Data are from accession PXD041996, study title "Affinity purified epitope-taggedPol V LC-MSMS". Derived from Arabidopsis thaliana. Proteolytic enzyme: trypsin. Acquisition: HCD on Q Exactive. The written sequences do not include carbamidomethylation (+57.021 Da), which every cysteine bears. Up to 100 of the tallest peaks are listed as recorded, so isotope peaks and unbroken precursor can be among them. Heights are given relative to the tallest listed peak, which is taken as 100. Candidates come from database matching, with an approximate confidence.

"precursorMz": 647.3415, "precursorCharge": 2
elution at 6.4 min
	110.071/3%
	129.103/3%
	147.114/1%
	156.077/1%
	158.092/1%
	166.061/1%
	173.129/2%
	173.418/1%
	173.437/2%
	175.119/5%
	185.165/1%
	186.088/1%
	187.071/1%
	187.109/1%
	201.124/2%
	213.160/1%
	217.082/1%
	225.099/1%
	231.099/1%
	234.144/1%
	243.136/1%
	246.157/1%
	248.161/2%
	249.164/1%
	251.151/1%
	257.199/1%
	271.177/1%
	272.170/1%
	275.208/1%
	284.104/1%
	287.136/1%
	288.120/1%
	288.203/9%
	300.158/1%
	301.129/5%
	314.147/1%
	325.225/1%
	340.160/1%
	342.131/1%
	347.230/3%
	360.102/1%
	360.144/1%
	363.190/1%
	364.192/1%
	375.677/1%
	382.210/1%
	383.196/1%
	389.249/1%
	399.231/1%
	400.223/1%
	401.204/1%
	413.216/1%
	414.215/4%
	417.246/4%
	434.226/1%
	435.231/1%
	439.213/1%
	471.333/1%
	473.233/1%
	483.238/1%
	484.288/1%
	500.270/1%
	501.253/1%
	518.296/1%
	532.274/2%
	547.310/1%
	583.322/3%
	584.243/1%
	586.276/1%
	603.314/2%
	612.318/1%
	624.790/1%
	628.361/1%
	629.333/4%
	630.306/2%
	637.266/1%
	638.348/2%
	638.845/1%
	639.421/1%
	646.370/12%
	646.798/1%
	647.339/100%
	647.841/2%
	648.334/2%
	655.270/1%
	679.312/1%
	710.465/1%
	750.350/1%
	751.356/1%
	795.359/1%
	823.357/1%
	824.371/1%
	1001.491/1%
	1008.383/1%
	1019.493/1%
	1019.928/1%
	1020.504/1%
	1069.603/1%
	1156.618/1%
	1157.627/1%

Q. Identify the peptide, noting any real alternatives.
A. HSETEAPAPVKK, 90%

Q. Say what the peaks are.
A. 110.07 imm. H; 129.10 y1-H2O; 147.11 y1; 225.10 b2; 257.20 y2-H2O; 275.21 y2; 471.33 y4; 584.24 b5; 637.27 b6-H2O; 638.35 prec-H2O(2+); 638.85 prec-H2O(2+)+i; 639.42 y6; 655.27 b6; 710.47 y7; 823.36 b8; 1001.49 b10-H2O; 1019.49 b10; 1020.50 b10+i; 1069.60 y10; 1156.62 y11; 1157.63 y11+i

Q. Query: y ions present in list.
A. y1, y2, y4, y6, y7, y10 and y11.

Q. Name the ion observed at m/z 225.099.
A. m/z 225.099 is b2: the first 2 residues (HS), charge 1+.

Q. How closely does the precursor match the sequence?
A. Theoretical m/z = 647.3435, thus error = -3.1 ppm.